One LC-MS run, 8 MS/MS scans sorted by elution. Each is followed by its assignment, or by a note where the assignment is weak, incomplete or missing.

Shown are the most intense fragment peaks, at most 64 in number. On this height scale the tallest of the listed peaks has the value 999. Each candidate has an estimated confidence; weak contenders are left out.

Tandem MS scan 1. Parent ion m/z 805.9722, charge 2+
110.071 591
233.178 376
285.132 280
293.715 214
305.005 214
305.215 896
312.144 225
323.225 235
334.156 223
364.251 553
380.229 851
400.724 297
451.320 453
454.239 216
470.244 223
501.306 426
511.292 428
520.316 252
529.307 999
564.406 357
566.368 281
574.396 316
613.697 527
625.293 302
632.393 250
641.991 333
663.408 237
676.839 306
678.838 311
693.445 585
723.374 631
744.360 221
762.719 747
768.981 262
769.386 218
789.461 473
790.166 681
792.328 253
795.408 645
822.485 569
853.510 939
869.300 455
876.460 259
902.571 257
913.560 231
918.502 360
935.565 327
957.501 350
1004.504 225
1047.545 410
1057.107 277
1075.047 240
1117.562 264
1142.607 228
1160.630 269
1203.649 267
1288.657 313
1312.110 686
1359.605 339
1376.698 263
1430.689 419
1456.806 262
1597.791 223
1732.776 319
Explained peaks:
451.320: y1
564.406: y2
693.445: y3
822.485: y4
935.565: y5
529.307: b2
789.461: b4
918.502: b5
1047.545: b6
1160.630: b7
511.292: b2-H2O
1142.607: b7-H2O
364.251: a1
501.306: a2
110.071: imm H
305.215: tag ion
Potential peptides:
1. [TMTpro]-SHFLEEIK[TMTpro] 99%

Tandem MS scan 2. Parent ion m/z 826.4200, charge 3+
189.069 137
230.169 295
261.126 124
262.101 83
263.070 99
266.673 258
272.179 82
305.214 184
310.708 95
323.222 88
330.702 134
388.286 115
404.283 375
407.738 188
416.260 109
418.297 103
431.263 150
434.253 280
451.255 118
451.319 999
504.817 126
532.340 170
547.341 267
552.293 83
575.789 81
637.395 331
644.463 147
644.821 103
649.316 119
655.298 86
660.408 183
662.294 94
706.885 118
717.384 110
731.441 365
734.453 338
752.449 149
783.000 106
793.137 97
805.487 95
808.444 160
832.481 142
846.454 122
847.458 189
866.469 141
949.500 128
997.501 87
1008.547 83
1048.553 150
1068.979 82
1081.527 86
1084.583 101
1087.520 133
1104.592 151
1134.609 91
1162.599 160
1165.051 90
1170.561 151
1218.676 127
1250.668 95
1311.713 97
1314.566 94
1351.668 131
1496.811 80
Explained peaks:
451.319: y1
637.395: y2
866.469: y4
997.501: y5
404.283: b1
532.340: b2
660.408: b3
731.441: b4
832.481: b5
1048.553: b7
1162.599: b8
575.789: y7-NH3 2+
649.316: y8-NH3 2+
1134.609: a8
305.214: tag ion
Potential peptides:
1. [TMTpro]-VQQATSENM[Oxidation]GLMDNWK[TMTpro] at M+1 90%
2. [TMTpro]-VQQATSENMGLM[Oxidation]DNWK[TMTpro] at M+1 10%

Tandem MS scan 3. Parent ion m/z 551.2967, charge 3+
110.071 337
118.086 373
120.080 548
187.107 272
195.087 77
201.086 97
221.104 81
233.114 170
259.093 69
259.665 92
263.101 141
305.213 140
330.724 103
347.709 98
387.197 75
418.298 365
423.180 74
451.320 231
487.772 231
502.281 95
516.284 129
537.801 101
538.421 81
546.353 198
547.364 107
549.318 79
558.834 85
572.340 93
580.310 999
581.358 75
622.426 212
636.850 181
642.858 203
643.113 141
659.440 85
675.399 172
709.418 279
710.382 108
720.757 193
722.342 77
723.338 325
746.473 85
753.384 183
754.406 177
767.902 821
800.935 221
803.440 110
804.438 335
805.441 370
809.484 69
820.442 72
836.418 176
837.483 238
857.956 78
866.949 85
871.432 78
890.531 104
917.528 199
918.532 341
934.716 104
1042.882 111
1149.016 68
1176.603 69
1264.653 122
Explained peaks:
118.086: y1
233.114: y2
418.298: b1
581.358: b2
709.418: b3
837.483: b4
487.772: b5 2+
516.284: b6 2+
580.310: b8 2+
636.850: b9 2+
710.382: b10 2+
767.902: b11 2+
820.442: b4-NH3
809.484: a4
195.087: internal HG
263.101: internal FD
110.071: imm H
120.080: imm F
305.213: tag ion
Potential peptides:
1. [TMTpro]-LYQQHGAGLFDV 99%

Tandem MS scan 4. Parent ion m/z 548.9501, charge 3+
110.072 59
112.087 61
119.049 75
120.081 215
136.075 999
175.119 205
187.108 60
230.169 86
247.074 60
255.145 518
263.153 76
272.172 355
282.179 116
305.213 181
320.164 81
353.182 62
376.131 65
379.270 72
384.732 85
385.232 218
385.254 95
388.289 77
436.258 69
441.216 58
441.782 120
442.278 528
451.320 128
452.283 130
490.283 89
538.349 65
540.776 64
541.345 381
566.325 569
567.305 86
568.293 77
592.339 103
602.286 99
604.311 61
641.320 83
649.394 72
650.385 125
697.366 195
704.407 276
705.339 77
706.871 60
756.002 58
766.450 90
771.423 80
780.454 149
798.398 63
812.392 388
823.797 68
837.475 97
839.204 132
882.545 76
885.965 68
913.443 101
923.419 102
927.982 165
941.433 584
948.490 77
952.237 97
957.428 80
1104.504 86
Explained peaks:
175.119: y1
272.172: y2
385.254: y3
442.278: y4
541.345: y5
704.407: y6
452.283: b1
566.325: b2
697.366: b3
812.392: b4
941.433: b5
1104.504: b6
255.145: y2-NH3
923.419: b5-H2O
913.443: a5
247.074: internal MD
112.087: imm R-NH3
120.081: imm F
136.075: imm Y
305.213: tag ion
Potential peptides:
1. [TMTpro]-FNMDEYVGLPR 99%

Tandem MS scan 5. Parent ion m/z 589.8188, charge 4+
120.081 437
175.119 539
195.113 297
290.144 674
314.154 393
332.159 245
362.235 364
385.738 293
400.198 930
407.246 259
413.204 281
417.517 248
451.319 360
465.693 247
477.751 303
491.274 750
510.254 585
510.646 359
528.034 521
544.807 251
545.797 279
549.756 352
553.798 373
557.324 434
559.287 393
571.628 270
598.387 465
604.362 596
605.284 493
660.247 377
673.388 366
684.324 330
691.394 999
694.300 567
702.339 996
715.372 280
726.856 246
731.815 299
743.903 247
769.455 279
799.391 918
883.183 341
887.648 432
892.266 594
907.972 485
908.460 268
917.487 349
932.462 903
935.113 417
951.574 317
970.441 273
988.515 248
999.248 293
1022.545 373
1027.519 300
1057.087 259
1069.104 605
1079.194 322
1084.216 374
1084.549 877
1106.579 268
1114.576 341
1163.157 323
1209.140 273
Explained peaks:
175.119: y1
290.144: y2
605.284: y5
702.339: y6
799.391: y7
400.198: y7 2+
1106.579: y10
553.798: y10 2+
362.235: b1
491.274: b2
604.362: b3
691.394: b4
1022.545: b7
684.324: y6-H2O
988.515: y18-H2O 2+
673.388: b4-H2O
332.159: internal PSF
413.204: internal PSID
510.254: internal PPSID
559.287: internal PSFLN
120.081: imm F
Potential peptides:
1. [TMTpro]-GELSPSFLNPPLPPSIDDR at M+1 99%

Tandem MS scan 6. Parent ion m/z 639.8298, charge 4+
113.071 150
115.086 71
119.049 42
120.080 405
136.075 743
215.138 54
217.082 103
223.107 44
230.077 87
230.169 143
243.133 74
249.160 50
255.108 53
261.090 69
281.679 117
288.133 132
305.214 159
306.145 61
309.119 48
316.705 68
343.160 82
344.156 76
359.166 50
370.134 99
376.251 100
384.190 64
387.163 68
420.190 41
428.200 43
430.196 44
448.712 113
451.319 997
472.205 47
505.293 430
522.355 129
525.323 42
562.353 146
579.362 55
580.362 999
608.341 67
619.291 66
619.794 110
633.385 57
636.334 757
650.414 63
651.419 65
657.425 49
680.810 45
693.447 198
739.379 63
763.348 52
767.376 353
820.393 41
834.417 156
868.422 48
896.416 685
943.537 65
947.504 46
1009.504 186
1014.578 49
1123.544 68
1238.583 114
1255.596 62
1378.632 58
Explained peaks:
451.319: y1
580.362: y2
693.447: y3
943.537: y5
1014.578: y6
376.251: b1
505.293: b2
636.334: b3
767.376: b4
896.416: b5
1009.504: b6
562.353: y2-H2O
281.679: y2-H2O 2+
1378.632: b9-NH3
763.348: b10-NH3 2+
608.341: a3
739.379: a4
868.422: a5
215.138: internal EL-CO
243.133: internal EL
261.090: internal EM
288.133: internal FAS-H2O
306.145: internal FAS
387.163: internal N[Deamidated]DR
120.080: imm F
136.075: imm Y
305.214: tag ion
Potential peptides:
1. [TMTpro]-AEMMELN[Deamidated]DRFASYIEK[TMTpro] 50%
2. [TMTpro]-AEMMELNDRFASYIEK[TMTpro] at M+1 40%

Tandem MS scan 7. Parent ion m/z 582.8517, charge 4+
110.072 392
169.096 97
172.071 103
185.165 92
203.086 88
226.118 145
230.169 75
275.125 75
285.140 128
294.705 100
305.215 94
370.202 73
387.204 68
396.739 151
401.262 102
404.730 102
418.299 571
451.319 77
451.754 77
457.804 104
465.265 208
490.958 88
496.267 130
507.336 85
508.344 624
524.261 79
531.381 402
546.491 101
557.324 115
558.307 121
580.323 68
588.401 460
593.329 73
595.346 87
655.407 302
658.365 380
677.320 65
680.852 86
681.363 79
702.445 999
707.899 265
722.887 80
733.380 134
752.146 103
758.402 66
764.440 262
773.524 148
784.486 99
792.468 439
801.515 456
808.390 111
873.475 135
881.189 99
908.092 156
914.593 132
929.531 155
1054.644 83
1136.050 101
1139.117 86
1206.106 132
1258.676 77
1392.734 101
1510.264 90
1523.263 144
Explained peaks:
451.319: y1
508.344: y2
655.407: y3
792.468: y4
396.739: y4 2+
929.531: y5
465.265: y5 2+
557.324: y7 2+
658.365: y9 2+
707.899: y10 2+
764.440: y11 2+
418.299: b1
531.381: b2
588.401: b3
702.445: b4
801.515: b5
914.593: b6
784.486: b5-NH3
773.524: a5
172.071: internal GN
203.086: internal VC
275.125: internal HH
387.204: internal CVLA
110.072: imm H
305.215: tag ion
Potential peptides:
1. [TMTpro]-LLGNVLVCVLAHHFGK[TMTpro] 99%

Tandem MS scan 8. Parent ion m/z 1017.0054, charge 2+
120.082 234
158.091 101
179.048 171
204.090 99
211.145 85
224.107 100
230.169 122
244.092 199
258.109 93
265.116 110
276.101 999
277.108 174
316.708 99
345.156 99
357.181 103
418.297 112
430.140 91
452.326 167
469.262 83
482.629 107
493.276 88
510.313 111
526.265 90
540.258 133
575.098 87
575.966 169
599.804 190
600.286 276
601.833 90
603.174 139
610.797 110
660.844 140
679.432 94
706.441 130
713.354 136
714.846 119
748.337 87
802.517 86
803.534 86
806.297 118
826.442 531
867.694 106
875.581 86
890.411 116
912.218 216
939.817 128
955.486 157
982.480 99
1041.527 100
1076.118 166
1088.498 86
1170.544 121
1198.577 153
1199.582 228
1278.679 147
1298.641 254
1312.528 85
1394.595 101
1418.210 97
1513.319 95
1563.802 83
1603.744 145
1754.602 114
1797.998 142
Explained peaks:
179.048: y1
276.101: y2
493.276: b2
713.354: b4
826.442: b5
955.486: b6
1198.577: b8
120.082: imm F
Potential peptides:
1. [TMTpro]-GMYGIENEVFLSLPC[Carbamidomethyl] 99%

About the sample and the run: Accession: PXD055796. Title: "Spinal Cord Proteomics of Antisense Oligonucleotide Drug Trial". Source species: Homo sapiens. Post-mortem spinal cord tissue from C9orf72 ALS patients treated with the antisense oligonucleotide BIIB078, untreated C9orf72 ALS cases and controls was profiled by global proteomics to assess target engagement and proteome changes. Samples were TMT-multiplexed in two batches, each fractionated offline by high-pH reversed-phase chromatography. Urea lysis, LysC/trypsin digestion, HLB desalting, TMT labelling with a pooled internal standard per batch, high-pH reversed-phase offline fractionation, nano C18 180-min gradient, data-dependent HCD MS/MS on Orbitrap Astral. The sample: run type: fraction series; material: spinal cord tissue; extract: high-pH reversed-phase peptide fraction; fraction: 87. Digestion enzyme: trypsin. Spectra from Orbitrap Astral, fragmentation method HCD.